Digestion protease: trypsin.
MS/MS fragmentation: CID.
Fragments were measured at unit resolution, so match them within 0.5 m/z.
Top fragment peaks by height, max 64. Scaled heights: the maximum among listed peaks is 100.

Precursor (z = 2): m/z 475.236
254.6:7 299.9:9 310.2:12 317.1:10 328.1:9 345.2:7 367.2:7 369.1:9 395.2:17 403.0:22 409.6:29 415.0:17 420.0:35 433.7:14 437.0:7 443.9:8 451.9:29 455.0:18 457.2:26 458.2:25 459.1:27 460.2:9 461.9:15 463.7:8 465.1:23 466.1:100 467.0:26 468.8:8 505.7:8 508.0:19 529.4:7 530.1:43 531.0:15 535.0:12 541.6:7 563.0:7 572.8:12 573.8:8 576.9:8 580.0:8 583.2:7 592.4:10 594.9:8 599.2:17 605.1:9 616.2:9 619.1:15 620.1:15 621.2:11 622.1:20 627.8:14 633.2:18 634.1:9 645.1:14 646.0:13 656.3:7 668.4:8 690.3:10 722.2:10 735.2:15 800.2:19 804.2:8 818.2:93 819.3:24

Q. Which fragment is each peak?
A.
317.1,y3 +GQL
420.0,y4 +C
535.0,y5 +D
622.1,y6 +S
735.2,y7 +I
328.1,b3 +ITI
415.0,b4 +S
530.1,b5 +D
633.2,b6 +C
818.2,b8 +GQ
310.2,b3-H2O
800.2,b8-H2O
466.1,p-H2O++
531.0,b5 13C
634.1,b6 13C

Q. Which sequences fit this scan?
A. ITISDCGQL, 0.99

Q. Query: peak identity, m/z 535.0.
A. The signal at m/z 535.0 corresponds to y5, namely the last 5 residues (DCGQL), charge 1+.

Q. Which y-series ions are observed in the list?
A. y3, y4, y5, y6 and y7.

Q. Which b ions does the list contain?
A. b3, b4, b5, b6 and b8.

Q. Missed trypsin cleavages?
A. No.